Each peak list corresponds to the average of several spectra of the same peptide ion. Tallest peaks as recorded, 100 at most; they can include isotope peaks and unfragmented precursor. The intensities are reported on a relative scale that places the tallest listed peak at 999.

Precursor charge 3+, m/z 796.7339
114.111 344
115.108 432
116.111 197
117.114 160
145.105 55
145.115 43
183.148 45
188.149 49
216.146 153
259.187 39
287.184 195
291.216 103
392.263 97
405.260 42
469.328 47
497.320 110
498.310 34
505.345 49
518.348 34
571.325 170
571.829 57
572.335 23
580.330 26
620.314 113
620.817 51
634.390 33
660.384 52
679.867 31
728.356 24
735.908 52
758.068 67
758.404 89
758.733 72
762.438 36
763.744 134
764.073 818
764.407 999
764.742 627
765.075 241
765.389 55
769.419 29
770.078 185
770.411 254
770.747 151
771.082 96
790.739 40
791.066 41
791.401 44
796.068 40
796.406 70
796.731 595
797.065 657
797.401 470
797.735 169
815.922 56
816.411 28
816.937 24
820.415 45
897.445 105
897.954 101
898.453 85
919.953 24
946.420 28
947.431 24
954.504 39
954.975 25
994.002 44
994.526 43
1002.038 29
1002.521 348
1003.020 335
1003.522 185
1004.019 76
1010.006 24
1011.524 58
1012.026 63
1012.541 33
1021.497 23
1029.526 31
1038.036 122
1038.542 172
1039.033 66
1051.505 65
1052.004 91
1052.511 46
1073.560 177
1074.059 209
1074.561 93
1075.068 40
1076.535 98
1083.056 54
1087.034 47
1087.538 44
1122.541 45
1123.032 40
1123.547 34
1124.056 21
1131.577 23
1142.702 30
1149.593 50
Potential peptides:
1. (itraq4)-AAPLYC(cam)LSEPRGS(ph)QELTK(itraq4), 0.95
2. (itraq4)-AAPLYC(cam)LS(ph)EPRGSQELTK(itraq4), 0.05
The doubt is over which residue is modified.
Modifications: an iTRAQ 4-plex tag on the N-terminus, carbamidomethylation on C6, phosphorylation on S13 and an iTRAQ 4-plex tag on K18 | Formula: C95[13C]6H167N26[15N]2O34PS | Theoretical neutral mass: 2387.1800 Da | Share of listed intensity explained: 73% | Source protein: Junctional cadherin 5-associated protein (Jcad, Q5DTX6) | Order not fixed by the main ion series: P3-L4, S8-E9, P10-S13
Identified fragments (top candidate):
tag reporter	114.11
tag reporter	115.11
tag reporter	116.11
tag reporter	117.11
a1	188.15
b1	216.15
a2	259.19
b2	287.18
y1	291.22
y2	392.26
a4	469.33
b4	497.32
y3	505.35
y9-H3PO4 2+	571.33
y9-H3PO4 2+ M+1	571.83
y9-H3PO4 2+ M+2	572.34
y9 2+	620.31
y9 2+ M+1	620.82
y4	634.39
b5	660.38
y11 2+	728.36
y12-H3PO4 2+	735.91
y5	762.44
prec-H3PO4 3+	764.07
prec-H3PO4 3+ M+1	764.41
prec-H3PO4 3+ M+2	764.74
prec-H3PO4 3+ M+3	765.08
prec-H2O 3+	790.74
prec-H2O 3+ M+1	791.07
prec-H2O 3+ M+2	791.40
prec 3+	796.73
prec 3+ M+1	797.07
prec 3+ M+2	797.40
prec 3+ M+3	797.74
y13-H3PO4 2+	815.92
y13-H3PO4 2+ M+1	816.41
b6	820.42
y14-H3PO4 2+	897.45
y14-H3PO4 2+ M+1	897.95
y14-H3PO4 2+ M+2	898.45
b8-H2O	1002.52
b8-H2O M+1	1003.52
y17-H3PO4 2+	1038.04
y17-H3PO4 2+ M+1	1038.54
y17-H3PO4 2+ M+2	1039.03
y16 2+	1051.51
y16 2+ M+1	1052.00
y16 2+ M+2	1052.51
y17 2+	1087.03
y17 2+ M+1	1087.54
b9-H2O	1131.58
b9	1149.59

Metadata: Taxonomy: Mus musculus. The technique used to fragment the peptides was HCD.